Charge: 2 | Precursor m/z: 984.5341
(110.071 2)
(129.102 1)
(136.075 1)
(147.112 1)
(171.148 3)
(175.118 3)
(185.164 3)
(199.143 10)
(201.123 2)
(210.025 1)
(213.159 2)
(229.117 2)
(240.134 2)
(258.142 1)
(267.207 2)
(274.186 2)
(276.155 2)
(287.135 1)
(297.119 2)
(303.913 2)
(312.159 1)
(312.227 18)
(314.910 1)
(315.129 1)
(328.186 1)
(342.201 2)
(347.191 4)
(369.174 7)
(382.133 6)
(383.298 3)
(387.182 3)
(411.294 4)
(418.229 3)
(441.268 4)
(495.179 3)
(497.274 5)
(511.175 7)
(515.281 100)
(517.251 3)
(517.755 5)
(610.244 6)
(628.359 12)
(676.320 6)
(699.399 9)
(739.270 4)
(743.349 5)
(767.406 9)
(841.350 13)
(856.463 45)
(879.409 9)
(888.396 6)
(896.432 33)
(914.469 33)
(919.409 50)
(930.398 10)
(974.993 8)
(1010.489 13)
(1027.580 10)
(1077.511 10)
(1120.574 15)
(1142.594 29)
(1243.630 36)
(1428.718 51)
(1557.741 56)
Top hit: VVLVEGQTDLSQALPAAEK (confidence 99%)
Formula: C86H146N22O30 | Theoretical neutral mass: 1967.0575 Da | Mass error: -2.0 ppm | Matched intensity: 55%
Fragment matches: [(147.112, "y1"), (276.155, "y2"), (347.191, "y3"), (418.229, "y4"), (515.281, "y5"), (628.359, "y6"), (699.399, "y7"), (1027.580, "y10"), (1142.594, "y11"), (1243.630, "y12"), (1428.718, "y14"), (1557.741, "y15"), (199.143, "b2"), (312.227, "b3"), (411.294, "b4"), (129.102, "y1-H2O"), (258.142, "y2-H2O"), (497.274, "y5-H2O"), (171.148, "a2"), (383.298, "a4"), (185.164, "internal VL-CO"), (201.123, "internal LS"), (213.159, "internal VL"), (229.117, "internal VE"), (240.134, "internal PAA"), (287.135, "internal GQT"), (297.119, "internal EGQ-H2O"), (315.129, "internal EGQ"), (342.201, "internal LVE"), (369.174, "internal PAAE"), (441.268, "internal VLVE")]

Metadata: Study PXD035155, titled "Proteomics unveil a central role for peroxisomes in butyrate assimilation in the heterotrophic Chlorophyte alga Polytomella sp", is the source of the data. The sample derives from Polytomella sp. SAG 198.80. Experimental condition: strain: SAG 198.80; material: cells; medium: HBP medium with butyrate (1 gC/L); time: exponential growth phase. Enzyme used for proteolysis: trypsin. MS instrument: Q Exactive HF.